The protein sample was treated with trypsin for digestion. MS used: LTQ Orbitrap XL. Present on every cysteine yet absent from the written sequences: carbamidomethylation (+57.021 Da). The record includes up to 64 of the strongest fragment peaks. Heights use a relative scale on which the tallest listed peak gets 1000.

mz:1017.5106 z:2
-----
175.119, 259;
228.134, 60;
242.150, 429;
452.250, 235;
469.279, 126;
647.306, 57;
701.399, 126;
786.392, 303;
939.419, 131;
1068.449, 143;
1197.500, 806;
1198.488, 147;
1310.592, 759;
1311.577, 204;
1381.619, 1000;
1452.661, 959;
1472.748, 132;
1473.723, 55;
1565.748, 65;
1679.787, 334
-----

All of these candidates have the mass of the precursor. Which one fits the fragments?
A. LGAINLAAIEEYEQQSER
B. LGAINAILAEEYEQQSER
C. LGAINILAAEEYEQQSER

(A)

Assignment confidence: near certain, 99%
Identified fragments: 175.119: y1, 647.306: y5, 939.419: y7, 1068.449: y8, 1197.500: y9, 1310.592: y10, 1381.619: y11, 1452.661: y12, 1565.748: y13, 1679.787: y14, 242.150: b3, 469.279: b5, 452.250: b5-17, 228.134: internal-IN